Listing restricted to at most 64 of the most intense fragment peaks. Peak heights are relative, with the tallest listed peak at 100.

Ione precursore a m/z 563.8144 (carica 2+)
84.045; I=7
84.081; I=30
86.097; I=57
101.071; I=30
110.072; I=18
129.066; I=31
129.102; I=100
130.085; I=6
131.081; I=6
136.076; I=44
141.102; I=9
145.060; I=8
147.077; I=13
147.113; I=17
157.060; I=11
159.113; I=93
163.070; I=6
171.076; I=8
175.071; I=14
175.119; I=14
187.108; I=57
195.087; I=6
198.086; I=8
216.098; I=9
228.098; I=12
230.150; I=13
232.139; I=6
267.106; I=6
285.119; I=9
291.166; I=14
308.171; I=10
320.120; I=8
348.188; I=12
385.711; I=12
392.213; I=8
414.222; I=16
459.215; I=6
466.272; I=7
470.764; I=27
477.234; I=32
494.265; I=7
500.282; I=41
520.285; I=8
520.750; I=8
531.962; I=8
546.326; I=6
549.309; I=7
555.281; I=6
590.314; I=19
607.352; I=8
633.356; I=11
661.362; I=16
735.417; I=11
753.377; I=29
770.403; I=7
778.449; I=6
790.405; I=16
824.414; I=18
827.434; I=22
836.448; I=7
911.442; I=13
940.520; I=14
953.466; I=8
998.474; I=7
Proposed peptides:
1) SVIGHLQTKGS [very high]
Elemental formula: C48H83N15O16 | Error: +0.0 ppm | Matched intensity: 43% | Bonds covered: 8 of 10 | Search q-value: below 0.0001 | Species: Homo sapiens | Measured neutral mass: 1125.614 Da | Residues whose order the peaks leave open: S1-V2, G10-S11
Interpreted peaks: 163.070 = y2 +GS | 291.166 = y3 +K | 392.213 = y4 +T | 633.356 = y6 +LQ | 385.711 = y7(2+) +H | 827.434 = y8 +G | 414.222 = y8(2+) | 940.520 = y9 +I | 470.764 = y9(2+) | 187.108 = b2 +SV | 607.352 = b6 | 735.417 = b7 +Q | 145.060 = y2-18 | 159.113 = a2 | 195.087 = internal GH | 230.150 = internal TK | 308.171 = internal IGH | 84.045 = imm(Q-17) | 84.081 = imm(K-17) | 86.097 = imm(L/I) | 101.071 = imm(Q) | 110.072 = imm(H)

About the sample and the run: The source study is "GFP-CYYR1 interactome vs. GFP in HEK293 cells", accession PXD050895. The sample was obtained from Homo sapiens. Experimental condition: strain: HEK293; material: cell lysate; extract: GFP-Trap affinity pull-down. The digestion used trypsin. Acquisition details: instrument Q Exactive HF-X, fragmentation HCD.